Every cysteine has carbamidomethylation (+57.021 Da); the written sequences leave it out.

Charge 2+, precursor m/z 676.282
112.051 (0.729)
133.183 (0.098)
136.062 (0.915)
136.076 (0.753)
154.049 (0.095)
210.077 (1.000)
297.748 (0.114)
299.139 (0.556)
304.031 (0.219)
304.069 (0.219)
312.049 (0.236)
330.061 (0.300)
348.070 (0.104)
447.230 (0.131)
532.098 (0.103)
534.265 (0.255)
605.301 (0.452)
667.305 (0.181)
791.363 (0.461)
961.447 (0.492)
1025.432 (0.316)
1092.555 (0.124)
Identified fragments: 447.230: y4; 534.265: y5; 605.301: y6; 791.363: y8; 1025.432: y10; 299.139: a2; 136.076: immonium Y
Match: YYSM(+15.99)DAASASNR
Estimated confidence: 90%
Modified residues: oxidation on M4
Cleavages seen: 5 of 11
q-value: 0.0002
Species: Toxoplasma gondii
Neutral mass: 1350.549 Da
Order taken from the database: S3-M4, D5-A6, A9-R12

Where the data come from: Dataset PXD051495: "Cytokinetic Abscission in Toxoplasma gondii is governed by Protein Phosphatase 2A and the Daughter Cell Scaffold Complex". Species: Toxoplasma gondii. The study characterizes a predicted protein phosphatase 2A complex (PP2A-2) and Daughter Cell Scaffold proteins needed for cytokinetic abscission in Toxoplasma gondii tachyzoites. Co-immunoprecipitation of epitope-tagged PP2A-A2 (myc) and PP2A-C2 (Ty) from conditional knockdown strains, with the parental DiCre strain as control, was analysed by mass spectrometry to find interacting partners, in one biological replicate; the soluble input fraction was also analysed. Proteins were subjected to digestion with trypsin. The instrument used was Q Exactive HF.